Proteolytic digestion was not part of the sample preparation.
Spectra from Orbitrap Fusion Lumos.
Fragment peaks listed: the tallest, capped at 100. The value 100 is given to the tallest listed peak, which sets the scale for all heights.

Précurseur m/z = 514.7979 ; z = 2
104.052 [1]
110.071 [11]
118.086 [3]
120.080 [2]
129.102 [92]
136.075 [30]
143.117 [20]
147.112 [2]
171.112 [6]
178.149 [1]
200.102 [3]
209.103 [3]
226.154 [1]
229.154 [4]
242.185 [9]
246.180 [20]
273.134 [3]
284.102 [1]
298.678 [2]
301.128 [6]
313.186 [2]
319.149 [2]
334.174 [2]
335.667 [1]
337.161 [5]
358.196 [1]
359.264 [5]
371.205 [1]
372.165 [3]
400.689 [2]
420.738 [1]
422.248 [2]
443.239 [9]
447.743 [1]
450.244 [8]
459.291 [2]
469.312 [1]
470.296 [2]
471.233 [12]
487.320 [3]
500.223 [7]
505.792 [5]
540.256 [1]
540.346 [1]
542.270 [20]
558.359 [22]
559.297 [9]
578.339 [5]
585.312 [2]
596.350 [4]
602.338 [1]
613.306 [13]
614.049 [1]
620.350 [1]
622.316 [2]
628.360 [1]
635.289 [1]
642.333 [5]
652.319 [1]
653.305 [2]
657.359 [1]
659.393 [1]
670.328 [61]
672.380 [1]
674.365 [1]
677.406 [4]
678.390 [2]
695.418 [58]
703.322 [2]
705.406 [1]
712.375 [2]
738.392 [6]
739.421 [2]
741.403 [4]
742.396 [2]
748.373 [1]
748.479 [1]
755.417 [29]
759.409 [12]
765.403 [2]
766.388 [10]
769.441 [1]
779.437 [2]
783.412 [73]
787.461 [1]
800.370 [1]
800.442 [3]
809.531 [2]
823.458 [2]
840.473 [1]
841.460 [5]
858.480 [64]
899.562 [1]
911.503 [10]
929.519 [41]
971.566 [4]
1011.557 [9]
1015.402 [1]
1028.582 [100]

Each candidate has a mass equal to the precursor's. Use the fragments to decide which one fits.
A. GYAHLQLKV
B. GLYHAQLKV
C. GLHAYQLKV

B, which is GLYHAQLKV. The number of matched b and y ions is 10 for A, 16 for B and 12 for C.

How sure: 0.99
Ions assigned: 118.09 y1 | 246.18 y2 | 359.26 y3 | 487.32 y4 | 558.36 y5 | 695.42 y6 | 858.48 y7 | 971.57 y8 | 171.11 b2 | 334.17 b3 | 471.23 b4 | 542.27 b5 | 670.33 b6 | 335.67 b6++ | 783.41 b7 | 911.50 b8 | 229.15 y2-NH3 | 469.31 y4-H2O | 470.30 y4-NH3 | 678.39 y6-NH3 | 841.46 y7-NH3 | 652.32 b6-H2O | 653.31 b6-NH3 | 765.40 b7-H2O | 766.39 b7-NH3 | 447.74 b8-NH3++ | 143.12 a2 | 443.24 a4 | 642.33 a6 | 755.42 a7 | 505.79 parent-H2O++ | 1028.58 parent | 200.10 int AQ | 209.10 int HA | 242.19 int LK | 273.13 int YH-CO | 301.13 int YH | 313.19 int AQL | 337.16 int HAQ | 372.17 int YHA | 450.24 int HAQL | 500.22 int YHAQ | 110.07 imm(H) | 136.08 imm(Y)